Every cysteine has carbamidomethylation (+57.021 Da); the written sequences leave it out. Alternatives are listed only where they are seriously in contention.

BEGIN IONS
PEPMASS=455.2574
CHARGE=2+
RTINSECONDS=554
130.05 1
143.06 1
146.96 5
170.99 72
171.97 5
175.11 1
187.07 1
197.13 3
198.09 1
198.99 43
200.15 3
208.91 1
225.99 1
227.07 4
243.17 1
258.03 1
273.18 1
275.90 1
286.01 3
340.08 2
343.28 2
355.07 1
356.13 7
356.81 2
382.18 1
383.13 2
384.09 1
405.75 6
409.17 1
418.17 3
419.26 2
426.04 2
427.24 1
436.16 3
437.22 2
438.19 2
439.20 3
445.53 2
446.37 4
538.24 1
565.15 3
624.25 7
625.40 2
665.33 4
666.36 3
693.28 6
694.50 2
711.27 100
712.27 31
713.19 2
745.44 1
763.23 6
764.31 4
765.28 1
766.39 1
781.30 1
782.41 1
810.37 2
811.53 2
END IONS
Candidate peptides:
  VVSGKYEK	99%
PTMs: none | Calculated mass: 908.4967 Da | Precursor mass error: +3.9 ppm | Matched intensity: 77% | Backbone bonds with an ion: 5 of 7 | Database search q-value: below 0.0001 | Organism: Escherichia coli | Observed mass: 908.500 Da
Peaks accounted for: y1 at 146.96; a2 at 170.99; b2 at 198.99; b3 at 286.01; y6^2 at 356.13; y7^2 at 405.75; y3 at 439.20; y5 at 624.25; y5 iso1 at 625.40; y6-H2O at 693.28; y6 at 711.27; y6 iso1 at 712.27; b7 at 763.23; b7 iso1 at 764.31

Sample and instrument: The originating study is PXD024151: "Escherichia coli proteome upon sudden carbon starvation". The sample was taken from Escherichia coli. Enzyme used for proteolysis: trypsin. Note that the data were acquired on LTQ Orbitrap Elite with CID fragmentation. The fragment scans are low resolution (about ±0.5 m/z).